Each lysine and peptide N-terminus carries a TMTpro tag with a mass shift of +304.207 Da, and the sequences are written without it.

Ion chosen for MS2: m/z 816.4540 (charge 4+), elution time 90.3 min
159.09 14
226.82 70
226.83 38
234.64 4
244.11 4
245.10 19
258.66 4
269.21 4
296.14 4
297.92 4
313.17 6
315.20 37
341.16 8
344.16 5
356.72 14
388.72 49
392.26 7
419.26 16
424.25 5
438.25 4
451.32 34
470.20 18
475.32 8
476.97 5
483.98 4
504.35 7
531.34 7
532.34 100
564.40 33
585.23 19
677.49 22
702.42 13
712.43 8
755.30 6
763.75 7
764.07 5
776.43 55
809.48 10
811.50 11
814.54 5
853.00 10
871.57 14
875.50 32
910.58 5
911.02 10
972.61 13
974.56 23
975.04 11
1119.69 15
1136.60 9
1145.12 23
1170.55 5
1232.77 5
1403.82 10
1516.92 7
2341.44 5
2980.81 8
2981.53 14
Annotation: 159.09 -> W immonium; 244.11 -> internal GW; 245.10 -> internal PM(+15.99); 296.14 -> internal TGH; 341.16 -> internal PGW; 344.16 -> internal PM(+15.99)V; 419.26 -> b1; 451.32 -> y1; 470.20 -> internal PGWE; 504.35 -> a2; 532.34 -> b2; 564.40 -> y2; 585.23 -> internal PGWED; 677.49 -> y3; 702.42 -> y10²⁺; 712.43 -> b4-CH4SO; 763.75 -> y18³⁺; 776.43 -> b4; 809.48 -> y12²⁺; 811.50 -> b5-CH4SO; 814.54 -> y4; 853.00 -> y13²⁺; 871.57 -> y5; 875.50 -> b5; 972.61 -> y6; 974.56 -> b6; 975.04 -> y15²⁺; 1119.69 -> y7; 1136.60 -> y18-NH3²⁺; 1145.12 -> y18²⁺; 1232.77 -> y8; 1403.82 -> y10; 1516.92 -> y11
What it could be: {"NLPM(+15.99)VVPGWEDSTLGNIFTGHIIK": "90%"}
Mods: oxidation on M4; Bond coverage: 18 of 23; Protein: Dys protein (dys, Q6MKN9); Location: 178-201; Species: Bdellovibrio bacteriovorus; Residues the ladder does not order: P3-M4, P7-W9, E10-D11, G15-N16

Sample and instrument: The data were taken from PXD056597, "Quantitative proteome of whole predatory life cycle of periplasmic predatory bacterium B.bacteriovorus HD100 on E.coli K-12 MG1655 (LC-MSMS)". The sample originates from Bdellovibrio bacteriovorus HD100. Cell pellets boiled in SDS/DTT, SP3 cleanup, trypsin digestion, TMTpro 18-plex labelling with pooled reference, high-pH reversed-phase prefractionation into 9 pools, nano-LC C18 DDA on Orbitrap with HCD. Conditions of this sample: strain: HD100 and K-12 MG1655; material: cell pellet; genotype: wild type; medium: Ca/HEPES buffer. Proteins were subjected to digestion with trypsin. MS/MS acquired on Orbitrap Fusion Lumos.